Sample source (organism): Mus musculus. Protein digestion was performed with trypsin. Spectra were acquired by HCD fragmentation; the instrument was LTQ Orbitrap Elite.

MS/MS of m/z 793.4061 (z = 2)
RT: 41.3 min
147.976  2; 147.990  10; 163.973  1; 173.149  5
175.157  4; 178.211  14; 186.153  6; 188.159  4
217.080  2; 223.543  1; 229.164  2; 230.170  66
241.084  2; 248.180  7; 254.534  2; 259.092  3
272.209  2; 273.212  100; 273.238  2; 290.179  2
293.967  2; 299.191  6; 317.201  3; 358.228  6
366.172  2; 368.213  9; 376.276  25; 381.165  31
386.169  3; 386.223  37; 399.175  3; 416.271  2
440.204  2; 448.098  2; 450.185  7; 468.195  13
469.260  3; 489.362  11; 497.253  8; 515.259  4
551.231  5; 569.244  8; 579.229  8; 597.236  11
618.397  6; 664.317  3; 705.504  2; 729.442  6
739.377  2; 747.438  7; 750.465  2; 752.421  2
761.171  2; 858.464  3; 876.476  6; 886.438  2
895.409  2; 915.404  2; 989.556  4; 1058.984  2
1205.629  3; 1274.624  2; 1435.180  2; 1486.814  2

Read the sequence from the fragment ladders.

A precursor at m/z 793.4061 with charge 2+ means a neutral mass of 1584.798 Da.

y series from the C-terminal end, starting value H2O + H+ (19.018):
y1 376.276: +357.258 = K(+229.16)
y2 489.362: +113.086 = L/I
y3 618.397: +129.035 = E
y4 747.438: +129.041 = E
y5 876.476: +129.038 = E
y6 989.556: +113.080 = L/I
y8 1205.629: +216.073 = a gap consistent with D + T, or E + S
What is left from the last y ion to MH+: 380.18 = C(+47.98) with the terminal +229.16

From the N-terminus, the b series, with one proton (1.007) as its origin:
b1 381.165: +380.158 = C(+47.98) with the terminal +229.16
b2 468.195: +87.030 = S
b3 597.236: +129.041 = E

Result: (tmt)-C(triox)SELEEELK(tmt), 1584.796 Da (calculated). These steps cannot tell L from I.

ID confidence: 0.90
Peak identities:
  230.170 whole tag
  376.276 y1+
  381.165 b1+
  440.204 a2+
  450.185 b2-H2O+
  468.195 b2+
  489.362 y2+
  569.244 a3+
  579.229 b3-H2O+
  597.236 b3+
  618.397 y3+
  729.442 y4-H2O+
  747.438 y4+
  858.464 y5-H2O+
  876.476 y5+
  989.556 y6+
  1205.629 y8+